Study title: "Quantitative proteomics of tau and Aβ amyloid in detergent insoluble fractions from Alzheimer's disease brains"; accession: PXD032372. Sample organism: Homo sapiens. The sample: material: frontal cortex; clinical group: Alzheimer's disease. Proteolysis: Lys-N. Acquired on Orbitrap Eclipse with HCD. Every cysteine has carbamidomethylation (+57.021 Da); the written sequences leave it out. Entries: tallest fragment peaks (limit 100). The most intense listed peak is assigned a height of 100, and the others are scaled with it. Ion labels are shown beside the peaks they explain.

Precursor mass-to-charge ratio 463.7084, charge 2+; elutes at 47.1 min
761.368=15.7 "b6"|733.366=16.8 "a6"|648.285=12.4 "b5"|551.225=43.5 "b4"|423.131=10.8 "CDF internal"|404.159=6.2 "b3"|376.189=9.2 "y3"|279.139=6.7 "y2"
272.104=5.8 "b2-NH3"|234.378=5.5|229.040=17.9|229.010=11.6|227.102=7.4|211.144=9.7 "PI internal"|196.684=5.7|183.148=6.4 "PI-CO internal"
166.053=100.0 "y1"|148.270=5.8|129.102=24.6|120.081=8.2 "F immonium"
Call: KCDFPIM[+15.9949] - near certain
Modified residues: oxidation on M7 | Chemical formula: C40H63N9O12S2 | Calculated monoisotopic mass: 925.4038 Da | Precursor mass error: -1.6 ppm | Explained intensity: 76% | Bond coverage: 4 of 6 | Taxon: Homo sapiens | Order not fixed by the main ion series: K1-D3